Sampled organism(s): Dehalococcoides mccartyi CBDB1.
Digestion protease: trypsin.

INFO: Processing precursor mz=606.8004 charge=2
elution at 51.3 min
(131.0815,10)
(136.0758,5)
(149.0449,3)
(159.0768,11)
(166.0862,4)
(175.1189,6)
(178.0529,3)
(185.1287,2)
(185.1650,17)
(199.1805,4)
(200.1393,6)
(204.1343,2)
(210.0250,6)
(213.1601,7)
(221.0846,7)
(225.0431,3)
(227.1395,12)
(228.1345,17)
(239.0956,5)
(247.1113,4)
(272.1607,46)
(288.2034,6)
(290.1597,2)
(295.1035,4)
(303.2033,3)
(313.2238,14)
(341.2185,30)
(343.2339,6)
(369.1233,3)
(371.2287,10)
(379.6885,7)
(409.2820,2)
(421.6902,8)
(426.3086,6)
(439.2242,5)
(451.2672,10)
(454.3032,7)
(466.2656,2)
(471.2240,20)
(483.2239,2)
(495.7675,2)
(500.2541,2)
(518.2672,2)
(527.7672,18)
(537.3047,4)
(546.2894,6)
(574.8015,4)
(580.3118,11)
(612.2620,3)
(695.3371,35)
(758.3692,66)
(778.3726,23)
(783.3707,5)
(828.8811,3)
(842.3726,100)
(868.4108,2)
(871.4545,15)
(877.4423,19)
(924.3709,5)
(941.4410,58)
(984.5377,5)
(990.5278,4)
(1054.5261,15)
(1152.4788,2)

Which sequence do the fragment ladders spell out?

With m/z 606.8004 and charge 2+, the precursor has a neutral mass of 1211.586 Da.

y ladder from the C-terminus, baseline water + proton = 19.018:
y1 175.1189: +156.1011 = R
y2 288.2034: +113.0845 = L/I
y3 451.2672: +163.0638 = Y
y4 580.3118: +129.0446 = E
y5 695.3371: +115.0253 = D
y6 842.3726: +147.0355 = M(+15.99)
y7 941.4410: +99.0684 = V
y8 1054.5261: +113.0851 = L/I
Delta mass, final y ion to intact peptide (MH+): 158.07 = a gap, perhaps A + S, or G + T

In the b series, reading runs from the N-terminus and begins at a proton (1.007):
b2 159.0768: +158.0695 = a gap, perhaps A + S, or G + T
b3 272.1607: +113.0839 = L/I
b4 371.2287: +99.0680 = V
b5 518.2672: +147.0385 = M(+15.99)

That gives [158.0695 Da]LVM(+15.99)DEYLR; these steps do not settle the rest. Read L as L or I.

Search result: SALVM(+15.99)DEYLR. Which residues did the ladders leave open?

158.0695: SA, 158.069 by calculation
Whole peptide: calculated 1211.586 Da, measured 1211.586.

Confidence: 0.99
Peak labels:
a2: 131.08
immonium Y: 136.08
b2: 159.08
y1: 175.12
int. AL: 185.13
int. LV-28: 185.17
int. LV: 213.16
int. VM(+15.99): 247.11
b3: 272.16
y2: 288.20
a4: 343.23
b4: 371.23
y6^2: 421.69
y7-64^2: 439.22
y3: 451.27
y7^2: 471.22
y8-64^2: 495.77
b5-18: 500.25
b5: 518.27
y8^2: 527.77
precursor-64^2: 574.80
y4: 580.31
y5: 695.34
y6-64: 778.37
y6: 842.37
y7-64: 877.44
y7: 941.44
y8-64: 990.53
y8: 1054.53
Another precursor seems to contribute: GGIIIPDAAQEK, 2+, precursor 606.34. Ions: b3 228.13, b4 341.22, b5 454.30, y5 546.29, y7 758.37, y8 871.45, y9 984.54